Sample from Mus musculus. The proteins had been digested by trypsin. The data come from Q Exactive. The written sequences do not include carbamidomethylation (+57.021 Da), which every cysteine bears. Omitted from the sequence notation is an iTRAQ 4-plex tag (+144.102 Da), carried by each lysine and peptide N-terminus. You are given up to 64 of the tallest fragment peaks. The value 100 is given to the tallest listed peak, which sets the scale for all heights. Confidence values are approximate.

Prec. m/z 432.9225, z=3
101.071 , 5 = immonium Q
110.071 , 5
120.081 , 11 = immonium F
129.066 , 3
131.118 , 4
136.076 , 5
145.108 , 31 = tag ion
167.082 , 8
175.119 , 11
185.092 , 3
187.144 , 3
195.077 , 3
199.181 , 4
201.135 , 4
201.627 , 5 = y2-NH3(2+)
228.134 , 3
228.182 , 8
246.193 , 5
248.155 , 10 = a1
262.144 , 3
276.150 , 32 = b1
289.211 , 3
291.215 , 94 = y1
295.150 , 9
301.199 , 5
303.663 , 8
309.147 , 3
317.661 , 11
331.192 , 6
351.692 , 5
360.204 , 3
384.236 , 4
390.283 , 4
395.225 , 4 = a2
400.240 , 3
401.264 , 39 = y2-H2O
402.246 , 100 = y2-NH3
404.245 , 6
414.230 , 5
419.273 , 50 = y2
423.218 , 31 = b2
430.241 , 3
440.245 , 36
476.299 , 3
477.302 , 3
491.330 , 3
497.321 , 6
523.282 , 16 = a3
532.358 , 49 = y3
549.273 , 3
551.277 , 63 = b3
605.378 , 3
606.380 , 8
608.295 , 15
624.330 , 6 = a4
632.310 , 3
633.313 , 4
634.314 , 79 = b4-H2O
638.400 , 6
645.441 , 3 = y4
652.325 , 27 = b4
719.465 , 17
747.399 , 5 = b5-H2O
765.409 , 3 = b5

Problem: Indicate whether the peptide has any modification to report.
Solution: No, none.

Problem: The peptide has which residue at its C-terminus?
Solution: Lysine (K)

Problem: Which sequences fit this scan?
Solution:
1. MFQTLIQK: 0.99

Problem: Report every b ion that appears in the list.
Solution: b1, b2, b3, b4 and b5.

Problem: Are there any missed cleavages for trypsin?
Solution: No site was missed.

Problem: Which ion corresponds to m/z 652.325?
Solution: The signal at m/z 652.325 is annotated b4: the first 4 residues (MFQT), charge 1+.

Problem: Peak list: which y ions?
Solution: y1, y2, y3 and y4.